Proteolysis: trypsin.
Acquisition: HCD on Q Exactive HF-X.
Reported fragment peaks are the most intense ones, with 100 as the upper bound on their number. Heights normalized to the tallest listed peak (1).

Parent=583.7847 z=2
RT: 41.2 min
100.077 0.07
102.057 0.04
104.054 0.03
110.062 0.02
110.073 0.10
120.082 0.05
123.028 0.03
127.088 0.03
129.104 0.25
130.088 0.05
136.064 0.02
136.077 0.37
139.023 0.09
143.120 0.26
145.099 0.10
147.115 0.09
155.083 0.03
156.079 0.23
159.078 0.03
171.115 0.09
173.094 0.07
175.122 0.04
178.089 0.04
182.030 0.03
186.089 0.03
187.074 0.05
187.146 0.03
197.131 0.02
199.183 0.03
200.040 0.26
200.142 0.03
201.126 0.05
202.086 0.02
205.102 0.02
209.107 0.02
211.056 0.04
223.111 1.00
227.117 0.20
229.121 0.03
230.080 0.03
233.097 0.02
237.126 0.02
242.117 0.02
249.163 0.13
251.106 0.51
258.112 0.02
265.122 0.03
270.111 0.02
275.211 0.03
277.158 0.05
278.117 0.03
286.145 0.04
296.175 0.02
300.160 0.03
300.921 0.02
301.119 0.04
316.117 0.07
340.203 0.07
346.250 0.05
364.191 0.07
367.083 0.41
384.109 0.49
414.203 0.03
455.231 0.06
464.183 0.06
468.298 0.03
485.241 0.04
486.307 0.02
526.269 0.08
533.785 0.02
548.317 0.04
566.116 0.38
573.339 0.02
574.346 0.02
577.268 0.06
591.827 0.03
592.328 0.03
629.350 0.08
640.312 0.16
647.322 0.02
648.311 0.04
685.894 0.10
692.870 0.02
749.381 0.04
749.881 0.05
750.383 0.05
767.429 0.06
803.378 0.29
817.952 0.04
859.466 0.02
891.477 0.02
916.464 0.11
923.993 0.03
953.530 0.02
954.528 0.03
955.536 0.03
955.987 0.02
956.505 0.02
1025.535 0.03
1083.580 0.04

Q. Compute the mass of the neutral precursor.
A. 1165.555 Da = 2 × (m/z − 1.00728).

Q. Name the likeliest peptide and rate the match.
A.
1. SYIYNADIAH (99%)

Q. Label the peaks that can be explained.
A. 110.073 -> imm H | 136.077 -> imm Y | 156.079 -> y1 | 209.107 -> y2-H2O | 223.111 -> a2 | 227.117 -> y2 | 233.097 -> b2-H2O | 251.106 -> b2 | 300.160 -> int. ADI | 301.119 -> int. NAD | 340.203 -> y3 | 364.191 -> b3 | 414.203 -> int. NADI | 455.231 -> y4 | 464.183 -> int. YNAD | 526.269 -> y5 | 640.312 -> y6 | 803.378 -> y7 | 916.464 -> y8

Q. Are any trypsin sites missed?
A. Zero missed sites.

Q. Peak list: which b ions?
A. b2 and b3.